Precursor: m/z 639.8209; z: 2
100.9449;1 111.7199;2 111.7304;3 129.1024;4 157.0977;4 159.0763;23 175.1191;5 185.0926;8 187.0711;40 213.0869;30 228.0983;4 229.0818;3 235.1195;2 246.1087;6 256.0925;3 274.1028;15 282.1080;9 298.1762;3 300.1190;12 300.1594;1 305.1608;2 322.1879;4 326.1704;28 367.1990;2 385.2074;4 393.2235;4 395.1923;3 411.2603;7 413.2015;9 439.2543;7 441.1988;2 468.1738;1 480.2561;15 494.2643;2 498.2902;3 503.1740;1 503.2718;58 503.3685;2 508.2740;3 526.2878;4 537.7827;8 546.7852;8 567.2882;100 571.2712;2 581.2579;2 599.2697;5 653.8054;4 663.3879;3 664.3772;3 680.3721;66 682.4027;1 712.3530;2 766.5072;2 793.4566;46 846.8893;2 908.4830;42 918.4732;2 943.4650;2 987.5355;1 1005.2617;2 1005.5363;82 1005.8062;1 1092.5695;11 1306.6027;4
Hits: {"DASPDLISSAFR": "99%"}
Calculated mass: 1277.6252 Da
Protein's organism: Akkermansia muciniphila
Marked peaks: 157.10 (internal SP-CO); 159.08 (a2+); 175.12 (y1+); 185.09 (internal SP); 187.07 (b2+); 213.09 (internal PD); 246.11 (a3+); 256.09 (b3-H2O+); 274.10 (b3+); 282.11 (internal SPD-H2O); 300.12 (internal SPD); 305.16 (y2-NH3+); 322.19 (y2+); 326.17 (internal PDL); 393.22 (y3+); 413.20 (internal SPDL); 439.25 (internal PDLI); 468.17 (b5-H2O+); 480.26 (y4+); 494.26 (y9-H2O++); 503.27 (y9++); 526.29 (internal PDLIS); 537.78 (y10-H2O++); 546.79 (y10++); 567.29 (y5+); 571.27 (a6+); 581.26 (b6-H2O+); 599.27 (b6+); 680.37 (y6+); 712.35 (b7+); 793.46 (y7+); 908.48 (y8+); 1005.54 (y9+); 1092.57 (y10+)

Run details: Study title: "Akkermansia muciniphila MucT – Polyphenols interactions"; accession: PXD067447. The sample is from Akkermansia muciniphila ATCC BAA-835. The sample: strain: MucT (ATCC BAA-835); material: cells; medium: basal medium; treatment: vehicle control; time: 12 h. The peptides result from digestion with trypsin. These are HCD spectra acquired on Orbitrap Exploris 480.